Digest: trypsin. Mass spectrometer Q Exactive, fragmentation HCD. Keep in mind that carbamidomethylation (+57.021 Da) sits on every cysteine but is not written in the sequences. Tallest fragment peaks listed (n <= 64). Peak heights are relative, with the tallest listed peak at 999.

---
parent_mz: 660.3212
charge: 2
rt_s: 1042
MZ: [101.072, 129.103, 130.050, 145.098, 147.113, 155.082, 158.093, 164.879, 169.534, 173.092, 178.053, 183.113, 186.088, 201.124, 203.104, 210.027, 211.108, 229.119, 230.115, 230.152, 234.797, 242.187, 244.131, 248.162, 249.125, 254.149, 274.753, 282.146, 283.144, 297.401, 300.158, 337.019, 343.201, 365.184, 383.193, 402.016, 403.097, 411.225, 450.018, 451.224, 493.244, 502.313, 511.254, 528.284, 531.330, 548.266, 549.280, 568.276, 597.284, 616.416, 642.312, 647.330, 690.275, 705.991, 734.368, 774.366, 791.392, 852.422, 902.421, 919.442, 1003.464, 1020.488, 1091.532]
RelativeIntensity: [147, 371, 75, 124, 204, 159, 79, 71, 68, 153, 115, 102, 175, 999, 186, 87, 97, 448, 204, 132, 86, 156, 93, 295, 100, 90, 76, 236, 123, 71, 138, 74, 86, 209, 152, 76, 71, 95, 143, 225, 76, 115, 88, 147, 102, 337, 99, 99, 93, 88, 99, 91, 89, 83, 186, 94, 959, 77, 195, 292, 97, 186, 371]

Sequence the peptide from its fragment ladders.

In neutral form, the 2+ precursor at m/z 660.3212 has a mass of 1318.628 Da.

The y series goes from the C-terminus, and its starting value is water plus a proton (19.018):
y1 147.113: +128.095 = K
y2 248.162: +101.049 = T
y 548.266: +300.104 = perhaps H + Y, or N + W (order unknown)
y 647.330: +99.064 = V
y 734.368: +87.038 = S
y 791.392: +57.024 = G
y 919.442: +128.050 = Q
y 1020.488: +101.046 = T
y 1091.532: +71.044 = A
End of the y ladder to MH+: 228.10 = perhaps D + L/I, or E + V, or M + P, or N + N (order unknown)

The b ions, taken from the N-terminus, build up from a proton (1.007):
b2 229.119: +228.112 = perhaps D + L/I, or E + V, or M + P (order unknown)
b3 300.158: +71.039 = A

Result: <gap 228.112>ATQGSV<gap 300.104>TK, incomplete where a mass is shown.

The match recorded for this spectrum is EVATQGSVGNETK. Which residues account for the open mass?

228.112 Da is EV, whose residues add up to 228.111.
300.104 Da is GNE, whose residues add up to 300.107.
Whole peptide: calculated 1318.636 Da, measured 1318.628.

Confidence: 0.90
Peak identities:
101.072,Imm-Q
129.103,y1-H2O
145.098,internal-AT-CO
147.113,y1
155.082,internal-AT-H2O
158.093,internal-QG-CO
173.092,internal-AT
186.088,internal-QG
201.124,a2
211.108,b2-H2O
229.119,b2
230.115,internal-TQ
230.152,y2-H2O
244.131,internal-GSV
248.162,y2
282.146,b3-H2O
300.158,b3
383.193,b4-H2O
451.224,y9-H2O++
511.254,b5-H2O
548.266,y5
568.276,b6-H2O
647.330,y6
734.368,y7
774.366,y8-NH3
791.392,y8
902.421,y9-NH3
919.442,y9
1003.464,y10-NH3
1020.488,y10
1091.532,y11